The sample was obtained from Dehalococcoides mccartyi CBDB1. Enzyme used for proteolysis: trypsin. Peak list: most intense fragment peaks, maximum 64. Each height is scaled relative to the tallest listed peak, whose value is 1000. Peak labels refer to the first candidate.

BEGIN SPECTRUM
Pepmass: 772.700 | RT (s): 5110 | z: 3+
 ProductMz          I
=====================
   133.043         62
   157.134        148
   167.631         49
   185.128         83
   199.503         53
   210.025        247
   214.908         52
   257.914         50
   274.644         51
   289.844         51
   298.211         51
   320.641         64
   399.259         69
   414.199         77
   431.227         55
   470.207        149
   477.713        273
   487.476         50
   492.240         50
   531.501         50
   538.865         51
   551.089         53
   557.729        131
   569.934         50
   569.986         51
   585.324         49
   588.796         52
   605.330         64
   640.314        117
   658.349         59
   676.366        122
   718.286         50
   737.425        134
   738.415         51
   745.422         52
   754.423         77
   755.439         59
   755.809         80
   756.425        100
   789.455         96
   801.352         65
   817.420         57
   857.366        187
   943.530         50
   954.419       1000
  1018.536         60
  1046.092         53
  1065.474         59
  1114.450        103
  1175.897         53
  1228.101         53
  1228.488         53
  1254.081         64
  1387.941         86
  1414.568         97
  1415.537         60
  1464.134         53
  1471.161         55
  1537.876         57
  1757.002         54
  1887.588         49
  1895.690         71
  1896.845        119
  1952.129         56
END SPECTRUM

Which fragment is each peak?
[(954.419, "y8"), (477.713, "y8^2"), (857.366, "y7"), (470.207, "y3"), (157.134, "a2"), (557.729, "y9^2"), (676.366, "b6"), (640.314, "y5"), (1114.450, "y9"), (1414.568, "y12"), (789.455, "b7"), (185.128, "b2"), (755.809, "y13-17^2"), (414.199, "IDAN internal"), (399.259, "b4"), (133.043, "C(cam) immonium"), (1228.488, "y10"), (298.211, "b3")]

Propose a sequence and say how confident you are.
{"ALITYNIIDANC[+57.0215]PGC[+57.0215]GLC[+57.0215]YK": 0.99}

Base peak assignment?
That's y8 at m/z 954.419, in other words the last 8 residues (PGCGLCYK), charge 1+.